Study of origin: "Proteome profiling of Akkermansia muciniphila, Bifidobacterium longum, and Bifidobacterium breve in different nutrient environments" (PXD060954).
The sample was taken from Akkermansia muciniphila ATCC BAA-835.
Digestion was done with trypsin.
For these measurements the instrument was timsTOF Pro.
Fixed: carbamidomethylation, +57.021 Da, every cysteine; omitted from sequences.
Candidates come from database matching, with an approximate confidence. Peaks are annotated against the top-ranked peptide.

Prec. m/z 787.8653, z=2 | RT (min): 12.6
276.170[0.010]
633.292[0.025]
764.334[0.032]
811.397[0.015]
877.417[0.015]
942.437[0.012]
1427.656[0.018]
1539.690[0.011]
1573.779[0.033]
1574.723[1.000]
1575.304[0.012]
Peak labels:
* 276.170 = b2
* 633.292 = y7
* 764.334 = y8
* 811.397 = b7
* 877.417 = y9
* 942.437 = b8
* 1427.656 = y14
* 1574.723 = prec
Interpretation: FKGDSYIMGSAAN[Deamidated]GR [favoured]
Observed mass: 1573.716 Da